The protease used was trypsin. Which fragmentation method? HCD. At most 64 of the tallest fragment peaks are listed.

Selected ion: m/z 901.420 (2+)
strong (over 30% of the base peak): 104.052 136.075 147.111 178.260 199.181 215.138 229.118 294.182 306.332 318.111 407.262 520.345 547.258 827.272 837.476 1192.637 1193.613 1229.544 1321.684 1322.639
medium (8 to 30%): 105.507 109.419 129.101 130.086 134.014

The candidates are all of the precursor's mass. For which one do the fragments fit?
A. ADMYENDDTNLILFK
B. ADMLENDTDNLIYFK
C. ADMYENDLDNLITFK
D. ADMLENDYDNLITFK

Choose A, ADMYENDDTNLILFK. A count of matched b and y ions gives 7 for A, 3 for B, 5 for C and 3 for D.

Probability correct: 0.99
Matched peaks: y1 147.111 | y2 294.182 | y3 407.262 | y4 520.345 | y10 1192.637 | y11 1321.684 | b3 318.111 | y1-H2O 129.101 | y1-NH3 130.086 | M immonium 104.052 | Y immonium 136.075